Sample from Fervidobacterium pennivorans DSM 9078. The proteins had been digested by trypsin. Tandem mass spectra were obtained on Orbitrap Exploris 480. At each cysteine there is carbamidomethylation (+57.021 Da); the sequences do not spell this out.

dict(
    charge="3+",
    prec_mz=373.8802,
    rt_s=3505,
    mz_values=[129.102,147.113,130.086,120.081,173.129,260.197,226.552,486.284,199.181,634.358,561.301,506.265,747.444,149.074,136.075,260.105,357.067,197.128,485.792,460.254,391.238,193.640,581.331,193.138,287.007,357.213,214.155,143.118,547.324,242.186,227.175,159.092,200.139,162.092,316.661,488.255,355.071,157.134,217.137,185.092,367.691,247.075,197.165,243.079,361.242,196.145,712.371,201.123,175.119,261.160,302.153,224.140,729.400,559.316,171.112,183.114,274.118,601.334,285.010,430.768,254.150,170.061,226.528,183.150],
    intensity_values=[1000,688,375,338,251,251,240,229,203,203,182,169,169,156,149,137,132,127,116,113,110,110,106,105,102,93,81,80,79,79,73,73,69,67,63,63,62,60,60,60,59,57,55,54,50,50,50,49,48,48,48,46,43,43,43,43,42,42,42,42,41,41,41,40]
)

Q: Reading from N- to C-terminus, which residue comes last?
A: Lysine (K)

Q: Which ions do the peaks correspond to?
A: 147.113 is y1 +K | 260.197 is y2 +L | 391.238 is y3 +M | 506.265 is y4 +D | 634.358 is y5 +K | 747.444 is y6 +L | 430.768 is y7^2 +L | 260.105 is b2 +MQ | 729.400 is b6 | 129.102 is y1-18 | 130.086 is y1-17 | 242.186 is y2-18 | 488.255 is y4-18 | 485.792 is y8-18^2 | 486.284 is y8-17^2 | 243.079 is b2-17 | 712.371 is b6-17 | 357.213 is internal LKD

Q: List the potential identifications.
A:
  MQLLKDMLK - 0.99

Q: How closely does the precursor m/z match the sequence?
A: The error is -0.4 ppm relative to the theoretical m/z of 373.8803.

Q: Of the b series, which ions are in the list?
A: b2 and b6.

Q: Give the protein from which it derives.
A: Anaerobic ribonucleoside-triphosphate reductase (Ferpe_1491, H9UDG7), residues 1 to 9.